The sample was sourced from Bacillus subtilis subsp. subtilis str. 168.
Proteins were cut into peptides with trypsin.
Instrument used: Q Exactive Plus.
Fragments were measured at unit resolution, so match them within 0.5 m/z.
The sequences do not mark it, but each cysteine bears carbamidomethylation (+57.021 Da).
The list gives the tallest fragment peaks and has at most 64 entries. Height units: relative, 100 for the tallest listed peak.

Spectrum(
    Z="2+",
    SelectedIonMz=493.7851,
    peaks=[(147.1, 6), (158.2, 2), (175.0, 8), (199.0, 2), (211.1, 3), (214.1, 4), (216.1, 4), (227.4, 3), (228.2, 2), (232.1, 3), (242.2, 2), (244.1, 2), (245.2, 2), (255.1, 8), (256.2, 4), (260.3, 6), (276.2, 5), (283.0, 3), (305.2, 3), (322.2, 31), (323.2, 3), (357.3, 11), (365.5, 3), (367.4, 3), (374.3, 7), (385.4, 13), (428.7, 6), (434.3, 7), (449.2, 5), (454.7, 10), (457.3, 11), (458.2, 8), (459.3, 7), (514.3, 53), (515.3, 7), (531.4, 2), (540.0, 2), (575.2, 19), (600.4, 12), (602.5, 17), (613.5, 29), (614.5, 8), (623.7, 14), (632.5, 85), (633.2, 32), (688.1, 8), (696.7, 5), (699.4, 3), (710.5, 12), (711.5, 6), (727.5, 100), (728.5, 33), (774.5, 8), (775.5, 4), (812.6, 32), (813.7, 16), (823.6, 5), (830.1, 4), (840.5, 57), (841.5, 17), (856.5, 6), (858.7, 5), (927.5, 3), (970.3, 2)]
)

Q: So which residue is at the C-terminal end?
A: It is lysine (K).

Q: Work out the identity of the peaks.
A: 147.1 (y1 +K); 260.3 (y2 +I); 374.3 (y3 +N); 602.5 (y5 +EV); 385.4 (b3 +RVE); 514.3 (b4 +E); 613.5 (b5 +V); 727.5 (b6 +N); 840.5 (b7 +I); 367.4 (b3-H2O); 710.5 (b6-NH3); 823.6 (b7-NH3); 357.3 (a3 or y3-NH3); 812.6 (a7 or y7-H2O); 515.3 (b4 iso1); 614.5 (b5 iso1); 711.5 (b6-NH3 iso1); 728.5 (b6 iso1); 841.5 (b7 iso1)

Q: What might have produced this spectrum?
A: RVEEVNIK
Match confidence: 0.99

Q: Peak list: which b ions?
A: b3, b4, b5, b6 and b7.

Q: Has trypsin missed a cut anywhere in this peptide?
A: 1, namely after R1.